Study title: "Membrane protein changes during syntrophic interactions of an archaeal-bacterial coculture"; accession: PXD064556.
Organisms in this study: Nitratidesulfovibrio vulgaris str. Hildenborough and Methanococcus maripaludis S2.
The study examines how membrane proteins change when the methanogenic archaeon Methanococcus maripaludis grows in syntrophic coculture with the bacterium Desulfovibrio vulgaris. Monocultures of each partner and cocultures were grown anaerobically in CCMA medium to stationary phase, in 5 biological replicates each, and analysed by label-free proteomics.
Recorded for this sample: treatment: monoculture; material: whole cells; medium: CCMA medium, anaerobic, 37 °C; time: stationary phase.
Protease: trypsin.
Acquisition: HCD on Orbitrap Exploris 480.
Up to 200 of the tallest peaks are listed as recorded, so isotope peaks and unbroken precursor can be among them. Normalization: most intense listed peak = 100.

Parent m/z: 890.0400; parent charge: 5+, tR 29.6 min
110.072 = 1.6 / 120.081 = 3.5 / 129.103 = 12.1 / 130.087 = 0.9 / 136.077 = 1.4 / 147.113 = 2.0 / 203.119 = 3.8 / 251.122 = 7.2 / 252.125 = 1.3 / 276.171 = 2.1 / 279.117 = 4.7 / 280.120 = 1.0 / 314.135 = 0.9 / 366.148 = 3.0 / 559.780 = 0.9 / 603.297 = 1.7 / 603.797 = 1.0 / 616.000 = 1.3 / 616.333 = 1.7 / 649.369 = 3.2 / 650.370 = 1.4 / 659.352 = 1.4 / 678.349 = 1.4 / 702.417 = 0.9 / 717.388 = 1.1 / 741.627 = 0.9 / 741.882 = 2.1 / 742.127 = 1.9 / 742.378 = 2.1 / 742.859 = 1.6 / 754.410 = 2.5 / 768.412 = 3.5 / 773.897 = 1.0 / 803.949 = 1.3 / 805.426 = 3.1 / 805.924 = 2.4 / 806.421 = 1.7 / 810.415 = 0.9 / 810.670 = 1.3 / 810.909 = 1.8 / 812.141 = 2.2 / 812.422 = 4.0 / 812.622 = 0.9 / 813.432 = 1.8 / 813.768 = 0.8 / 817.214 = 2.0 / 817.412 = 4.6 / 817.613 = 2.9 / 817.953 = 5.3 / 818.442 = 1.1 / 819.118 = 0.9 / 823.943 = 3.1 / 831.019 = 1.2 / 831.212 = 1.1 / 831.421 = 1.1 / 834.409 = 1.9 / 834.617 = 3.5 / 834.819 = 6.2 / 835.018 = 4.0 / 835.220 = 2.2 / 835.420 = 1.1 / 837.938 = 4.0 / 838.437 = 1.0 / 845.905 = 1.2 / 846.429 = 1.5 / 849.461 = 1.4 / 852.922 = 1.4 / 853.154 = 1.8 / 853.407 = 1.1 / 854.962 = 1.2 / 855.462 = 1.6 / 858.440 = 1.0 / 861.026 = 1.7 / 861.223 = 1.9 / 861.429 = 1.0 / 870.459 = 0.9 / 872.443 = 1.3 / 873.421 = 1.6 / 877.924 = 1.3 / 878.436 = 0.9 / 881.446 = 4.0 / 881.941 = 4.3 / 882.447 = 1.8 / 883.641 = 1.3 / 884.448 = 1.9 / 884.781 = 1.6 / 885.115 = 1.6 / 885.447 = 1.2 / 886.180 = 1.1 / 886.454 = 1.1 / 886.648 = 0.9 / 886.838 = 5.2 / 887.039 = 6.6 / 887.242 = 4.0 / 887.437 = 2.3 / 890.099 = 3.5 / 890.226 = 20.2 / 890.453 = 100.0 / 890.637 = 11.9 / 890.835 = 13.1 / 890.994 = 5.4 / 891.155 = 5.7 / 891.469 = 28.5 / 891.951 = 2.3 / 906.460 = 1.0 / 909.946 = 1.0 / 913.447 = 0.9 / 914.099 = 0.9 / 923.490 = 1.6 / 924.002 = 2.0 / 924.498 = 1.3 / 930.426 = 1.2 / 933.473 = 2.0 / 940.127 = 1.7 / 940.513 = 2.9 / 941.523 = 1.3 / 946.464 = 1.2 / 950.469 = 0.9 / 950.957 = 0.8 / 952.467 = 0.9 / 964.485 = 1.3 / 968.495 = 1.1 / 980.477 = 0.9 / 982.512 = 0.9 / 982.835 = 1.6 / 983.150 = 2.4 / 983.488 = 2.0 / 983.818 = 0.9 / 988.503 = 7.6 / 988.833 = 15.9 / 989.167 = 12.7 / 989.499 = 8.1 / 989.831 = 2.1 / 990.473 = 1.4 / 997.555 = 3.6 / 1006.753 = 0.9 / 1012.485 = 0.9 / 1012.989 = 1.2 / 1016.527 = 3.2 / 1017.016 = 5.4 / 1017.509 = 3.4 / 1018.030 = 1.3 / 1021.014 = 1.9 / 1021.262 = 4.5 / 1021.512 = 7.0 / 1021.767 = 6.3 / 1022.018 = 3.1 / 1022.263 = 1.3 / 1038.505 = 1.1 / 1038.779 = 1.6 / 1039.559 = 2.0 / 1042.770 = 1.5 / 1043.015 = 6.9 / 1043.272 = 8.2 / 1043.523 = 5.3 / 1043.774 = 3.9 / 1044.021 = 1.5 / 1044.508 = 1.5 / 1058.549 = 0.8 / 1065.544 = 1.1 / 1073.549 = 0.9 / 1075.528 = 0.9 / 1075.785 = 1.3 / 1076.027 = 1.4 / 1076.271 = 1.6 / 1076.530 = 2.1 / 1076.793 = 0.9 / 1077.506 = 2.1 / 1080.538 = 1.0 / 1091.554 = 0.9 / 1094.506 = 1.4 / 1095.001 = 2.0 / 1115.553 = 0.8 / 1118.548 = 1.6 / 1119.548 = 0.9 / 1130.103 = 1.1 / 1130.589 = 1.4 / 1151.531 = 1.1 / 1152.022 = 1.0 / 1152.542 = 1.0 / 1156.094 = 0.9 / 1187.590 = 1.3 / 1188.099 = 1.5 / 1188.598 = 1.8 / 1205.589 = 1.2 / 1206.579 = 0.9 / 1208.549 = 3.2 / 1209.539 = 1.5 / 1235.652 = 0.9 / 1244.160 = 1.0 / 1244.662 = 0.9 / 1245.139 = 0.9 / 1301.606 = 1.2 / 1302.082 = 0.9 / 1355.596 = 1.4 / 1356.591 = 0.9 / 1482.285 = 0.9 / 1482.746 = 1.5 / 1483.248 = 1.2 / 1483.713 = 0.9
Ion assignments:
147.113 → y1 +K
649.369 → y5
812.422 → y6 +Y
940.513 → y7 +K
805.426 → y13^2
854.962 → y14^2 +V
923.490 → y15^2 +H
616.000 → y15^3
1016.527 → y17^2 +GE
1130.103 → y19^2 +NI
1187.590 → y20^2 +D
1244.160 → y21^2 +L
988.503 → y25^3
1118.548 → y28^3 +DFK
279.117 → b2 +FM
366.148 → b3 +S
1208.549 → b11
1355.596 → b12 +F
1483.713 → b13 +K
1094.506 → b19^2
1151.531 → b20^2 +N
129.103 → y1-H2O
130.087 → y1-NH3
1235.652 → y21-NH3^2
251.122 → a2
886.648 → p-NH3^5
314.135 → int. PSE
110.072 → immonium H
120.081 → immonium F
136.077 → immonium Y
252.125 → a2 13C
280.120 → b2 13C
616.333 → y15^3 13C
650.370 → y5 13C
805.924 → y13^2 13C
806.421 → y13^2 13C2
813.432 → y6 13C
855.462 → y14^2 13C
941.523 → y7 13C
988.833 → y25^3 13C
989.167 → y25^3 13C2
989.499 → y25^3 13C3
1095.001 → b19^2 13C
1188.099 → y20^2 13C
1188.598 → y20^2 13C2
1244.662 → y21^2 13C
1356.591 → b12 13C
Ranked matches:
- FMSPDGKQTTDFKPSEYLDNIGEHVVGHNYVKYPYNKK - strong, 90%
PTMs: none | Calculated mass: 4445.1427 Da | Backbone bonds with an ion: 18 of 37 | From protein: F420-non-reducing hydrogenase subunit alpha (vhuA, Q6LWL5) | Residues: 241-278 | Species: Methanococcus maripaludis